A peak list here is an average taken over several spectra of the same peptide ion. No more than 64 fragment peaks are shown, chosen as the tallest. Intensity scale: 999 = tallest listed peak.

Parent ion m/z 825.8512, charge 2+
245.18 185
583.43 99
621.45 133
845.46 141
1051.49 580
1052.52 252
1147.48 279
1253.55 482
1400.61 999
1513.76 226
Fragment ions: y12 at 1400.61 | y9 at 1051.49 | y11 at 1253.55 | b10 at 1147.48 | y9 iso1 at 1052.52 | y13 at 1513.76 | y7-H2O at 845.46
Peptide candidates: {"HLFSDGMDDELDEK": "90%"}
Mods: none
Chemical formula: C69H103N17O28S
Calculated mass: 1649.6879 Da

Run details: The sample material stems from Zea mays. The data were collected using HCD fragmentation. The fragment scans are low resolution (about ±0.5 m/z).